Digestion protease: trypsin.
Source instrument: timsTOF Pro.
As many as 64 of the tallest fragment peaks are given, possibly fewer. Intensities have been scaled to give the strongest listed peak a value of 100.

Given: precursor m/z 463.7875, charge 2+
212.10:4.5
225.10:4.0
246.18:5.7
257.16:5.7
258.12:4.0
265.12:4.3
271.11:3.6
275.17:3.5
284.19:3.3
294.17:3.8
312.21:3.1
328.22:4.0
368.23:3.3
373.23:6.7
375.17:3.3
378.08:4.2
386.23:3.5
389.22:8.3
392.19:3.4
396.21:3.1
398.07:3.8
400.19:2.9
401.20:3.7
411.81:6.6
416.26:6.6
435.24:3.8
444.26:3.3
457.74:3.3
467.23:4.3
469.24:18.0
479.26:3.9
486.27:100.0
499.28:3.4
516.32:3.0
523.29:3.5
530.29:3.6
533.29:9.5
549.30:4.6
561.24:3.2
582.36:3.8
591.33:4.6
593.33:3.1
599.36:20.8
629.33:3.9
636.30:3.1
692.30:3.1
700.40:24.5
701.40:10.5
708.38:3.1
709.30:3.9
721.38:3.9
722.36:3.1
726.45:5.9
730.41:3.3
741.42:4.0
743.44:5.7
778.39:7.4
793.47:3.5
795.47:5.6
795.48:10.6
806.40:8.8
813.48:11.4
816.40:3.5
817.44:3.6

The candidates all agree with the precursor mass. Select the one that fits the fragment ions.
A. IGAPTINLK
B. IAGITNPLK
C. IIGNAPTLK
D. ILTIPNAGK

D; ILTIPNAGK. A count of matched b and y ions gives 1 for A, 1 for B, 3 for C and 7 for D.

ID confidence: 0.99
Fragment annotation:
| m/z | ion |
|---|---|
| 257.16 | y3-H2O |
| 275.17 | y3 |
| 328.22 | b3 |
| 389.22 | y4 |
| 469.24 | y5-NH3 |
| 486.27 | y5 |
| 599.36 | y6 |
| 700.40 | y7 |
| 795.48 | y8-H2O |
| 813.48 | y8 |